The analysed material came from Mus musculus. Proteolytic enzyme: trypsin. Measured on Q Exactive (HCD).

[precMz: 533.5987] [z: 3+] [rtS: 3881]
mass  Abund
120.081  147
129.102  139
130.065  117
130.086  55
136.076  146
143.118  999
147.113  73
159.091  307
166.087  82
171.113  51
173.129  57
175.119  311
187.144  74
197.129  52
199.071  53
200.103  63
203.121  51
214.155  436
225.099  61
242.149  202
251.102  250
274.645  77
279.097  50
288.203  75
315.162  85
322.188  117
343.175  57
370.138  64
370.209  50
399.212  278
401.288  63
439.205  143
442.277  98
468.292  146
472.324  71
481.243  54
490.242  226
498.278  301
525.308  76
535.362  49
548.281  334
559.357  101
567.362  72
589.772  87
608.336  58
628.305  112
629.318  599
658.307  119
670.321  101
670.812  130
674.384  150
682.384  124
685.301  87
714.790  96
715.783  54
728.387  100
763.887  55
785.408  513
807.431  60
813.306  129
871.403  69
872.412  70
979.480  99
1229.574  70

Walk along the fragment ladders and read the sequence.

The precursor's neutral mass is 1597.774 Da, given m/z 533.5987 and charge 3+.

y-ion series, C-terminus onward, starting at 19.018 (water plus a proton):
y1 175.119: +156.101 = R
y3 399.212: +224.093 = a mass that would fit H + S
y4 498.278: +99.066 = V
y5 629.318: +131.040 = M
y6 728.387: +99.069 = V
y7 785.408: +57.021 = G
y 1229.574: +444.166 = unidentified residues
From the final y ion to the full peptide (MH+): 369.21 = unidentified residues

In the b series, reading runs from the N-terminus and begins at a proton (1.007):
b1 171.113: +170.106 = L/I with the terminal +57.02
b2 242.149: +71.036 = A
b3 370.209: +128.060 = Q
b 628.305: +258.096 = maybe E + E
b 871.403: +243.098 = a mass that would fit D + Q, or E + N, or G + W

From b 628.305, y 785.408 and the neutral mass: 186.08 = W

Result: [+57.0215]-LAQ{258.096}WGVMV{224.093}R, incomplete where a mass is shown. Mass does not tell L from I, so L stands for either.

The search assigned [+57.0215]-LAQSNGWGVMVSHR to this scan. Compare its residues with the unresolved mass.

258.096: SNG, 258.096 by calculation
224.093: SH, 224.091 by calculation
Peptide mass: 1597.778 Da (calculated).

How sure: probable
Assignments: {"a1": 143.118, "imm. W": 159.091, "b1": 171.113, "y1": 175.119, "int. AQ": 200.103, "a2": 214.155, "int. SH": 225.099, "b2": 242.149, "y5 2+": 315.162, "int. WGV": 343.175, "b3": 370.209, "y3": 399.212, "y4": 498.278, "b6": 628.305, "y5": 629.318, "y12-H2O 2+": 670.321, "y12-NH3 2+": 670.812, "y6": 728.387, "y7": 785.408, "b8": 871.403, "b8 isotope": 872.412, "y11": 1229.574}